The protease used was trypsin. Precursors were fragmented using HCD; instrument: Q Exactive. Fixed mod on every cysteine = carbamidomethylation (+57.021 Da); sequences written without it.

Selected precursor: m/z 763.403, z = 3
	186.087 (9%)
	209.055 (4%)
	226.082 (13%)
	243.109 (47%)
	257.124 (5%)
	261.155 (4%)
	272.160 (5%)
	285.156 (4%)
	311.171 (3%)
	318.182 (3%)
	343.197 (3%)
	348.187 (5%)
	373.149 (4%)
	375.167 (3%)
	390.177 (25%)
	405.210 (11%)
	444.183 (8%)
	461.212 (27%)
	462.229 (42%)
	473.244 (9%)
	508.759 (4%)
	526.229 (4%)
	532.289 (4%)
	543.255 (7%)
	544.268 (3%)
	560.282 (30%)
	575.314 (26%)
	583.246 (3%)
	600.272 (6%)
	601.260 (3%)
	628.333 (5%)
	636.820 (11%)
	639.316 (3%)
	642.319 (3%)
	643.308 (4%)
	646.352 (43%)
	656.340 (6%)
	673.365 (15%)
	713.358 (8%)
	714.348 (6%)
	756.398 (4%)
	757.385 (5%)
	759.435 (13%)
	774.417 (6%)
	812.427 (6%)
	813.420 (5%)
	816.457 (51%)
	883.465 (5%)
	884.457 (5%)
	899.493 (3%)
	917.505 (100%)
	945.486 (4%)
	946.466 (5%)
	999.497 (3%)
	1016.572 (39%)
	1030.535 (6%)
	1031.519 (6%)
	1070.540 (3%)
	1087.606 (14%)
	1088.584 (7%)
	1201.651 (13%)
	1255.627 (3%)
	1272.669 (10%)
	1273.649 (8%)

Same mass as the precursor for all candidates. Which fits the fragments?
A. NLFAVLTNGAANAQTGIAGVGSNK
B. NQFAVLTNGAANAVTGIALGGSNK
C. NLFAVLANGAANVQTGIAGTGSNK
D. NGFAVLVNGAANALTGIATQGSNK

B, sequence NQFAVLTNGAANAVTGIALGGSNK. Match counts for b and y ions: 4 for A, 19 for B, 3 for C and 5 for D.

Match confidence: 99%
Ion assignments:
y10 917.505
y9 816.457
b2 243.109
y7 646.352
y5 462.229
y11 1016.572
b5 560.282
b4 461.212
y6 575.314
b3 390.177
b6 673.365
y12 1087.606
b2-NH3 226.082
y8 759.435
y13 1201.651
y4 405.210
internal AN 186.087
b4-NH3 444.183
b5-NH3 543.255
b7 774.417
b6-NH3 656.340
y3 348.187
b7-NH3 757.385
internal AVT 272.160
internal AAN 257.124
a5 532.289
y2 261.155
b3-NH3 373.149
b9 945.486
internal NAV 285.156
b7-H2O 756.398
internal FAV 318.182
internal TGIA 343.197
b10-NH3 999.497
y10-H2O 899.493